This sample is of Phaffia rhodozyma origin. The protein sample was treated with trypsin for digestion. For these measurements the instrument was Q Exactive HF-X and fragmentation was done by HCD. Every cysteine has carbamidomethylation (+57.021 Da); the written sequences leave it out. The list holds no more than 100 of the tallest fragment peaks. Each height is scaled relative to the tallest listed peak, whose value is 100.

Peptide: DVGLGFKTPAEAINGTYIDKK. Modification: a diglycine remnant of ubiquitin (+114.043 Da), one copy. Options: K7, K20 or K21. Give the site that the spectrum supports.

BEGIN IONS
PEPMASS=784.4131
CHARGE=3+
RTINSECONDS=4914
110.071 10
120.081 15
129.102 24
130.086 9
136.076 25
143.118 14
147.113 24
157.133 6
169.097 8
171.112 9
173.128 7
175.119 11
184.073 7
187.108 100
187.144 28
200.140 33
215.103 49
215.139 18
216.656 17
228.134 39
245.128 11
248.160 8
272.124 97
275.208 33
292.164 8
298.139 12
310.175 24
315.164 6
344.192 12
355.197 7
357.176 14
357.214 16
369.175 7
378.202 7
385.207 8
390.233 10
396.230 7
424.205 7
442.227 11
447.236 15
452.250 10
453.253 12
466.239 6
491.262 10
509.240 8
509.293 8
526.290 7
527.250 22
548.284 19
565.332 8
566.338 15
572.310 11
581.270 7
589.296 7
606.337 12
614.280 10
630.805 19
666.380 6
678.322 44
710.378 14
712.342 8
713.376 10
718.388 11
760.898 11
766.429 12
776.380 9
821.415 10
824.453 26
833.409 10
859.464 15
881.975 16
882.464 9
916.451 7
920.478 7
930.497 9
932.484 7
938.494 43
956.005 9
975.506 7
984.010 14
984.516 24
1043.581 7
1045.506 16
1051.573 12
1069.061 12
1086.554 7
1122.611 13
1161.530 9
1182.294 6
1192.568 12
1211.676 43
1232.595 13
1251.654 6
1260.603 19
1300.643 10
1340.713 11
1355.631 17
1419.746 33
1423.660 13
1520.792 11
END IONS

The site is K7: DVGLGFK[GG]TPAEAINGTYIDKK. Placement on K7 fits y(2) at 275.208, y(7) at 824.453 and y(13) at 1419.746; placement on K20 does not. Ion evidence (y(2) at 275.208, y(7) at 824.453 and y(13) at 1419.746) fits K7, not K21.

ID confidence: near certain
Annotation: immonium F (120.081), y(1)-H2O (129.102), y(1)-NH3 (130.086), immonium Y (136.076), int GL-CO (143.118), y(1) (147.113), int PA (169.097), int GL (171.112), a(2) (187.108), int IN-CO (200.140), b(2) (215.103), int IN (228.134), b(3) (272.124), y(2) (275.208), int PAE (298.139), int K[GG]T (344.192), a(4) (357.214), int PAEA (369.175), int TYI (378.202), b(4) (385.207), y(3) (390.233), b(5) (442.227), int GFK[GG] (447.236), int FK[GG]T (491.262), y(9)^2 (526.290), int GFK[GG]T (548.284), b(6) (589.296), y(5) (666.380), y(13)^2 (710.378), y(14)^2 (760.898), y(7) (824.453), y(15)^2 (881.975), b(17)-NH3^2 (916.451), y(8)-H2O (920.478), b(8) (932.484), y(8) (938.494), y(17)-NH3^2 (975.506), y(17)^2 (984.010), y(17)^2 13C (984.516), y(9) (1051.573), y(19)^2 (1069.061), y(10) (1122.611), y(11) (1251.654), b(12) (1300.643), y(13) (1419.746), y(14) (1520.792)